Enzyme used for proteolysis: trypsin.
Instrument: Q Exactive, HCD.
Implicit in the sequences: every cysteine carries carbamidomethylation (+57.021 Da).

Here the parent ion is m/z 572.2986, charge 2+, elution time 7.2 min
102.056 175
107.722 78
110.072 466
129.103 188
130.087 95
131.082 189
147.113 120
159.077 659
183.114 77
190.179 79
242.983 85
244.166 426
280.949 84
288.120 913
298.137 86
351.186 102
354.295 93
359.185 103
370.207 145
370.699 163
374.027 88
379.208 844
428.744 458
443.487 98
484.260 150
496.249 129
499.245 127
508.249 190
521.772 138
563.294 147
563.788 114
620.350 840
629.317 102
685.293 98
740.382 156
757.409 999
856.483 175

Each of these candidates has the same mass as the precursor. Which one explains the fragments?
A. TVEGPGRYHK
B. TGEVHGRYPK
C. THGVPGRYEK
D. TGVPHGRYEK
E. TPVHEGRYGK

Choice B, TGEVHGRYPK. Number of matched b and y ions: 5 for A, 11 for B, 3 for C, 4 for D and 3 for E.

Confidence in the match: 0.99
Identified fragments:
757.41  y6
288.12  b3
379.21  y6 2+
620.35  y5
159.08  b2
110.07  imm H
428.74  y7 2+
244.17  y2
131.08  a2
129.10  y1-H2O
856.48  y7
102.06  imm E
370.70  y6-NH3 2+
740.38  y6-NH3
484.26  y8-H2O 2+
563.29  parent-H2O 2+
521.77  y9 2+
499.25  b9 2+
147.11  y1
563.79  parent-NH3 2+
351.19  int. HGR
130.09  y1-NH3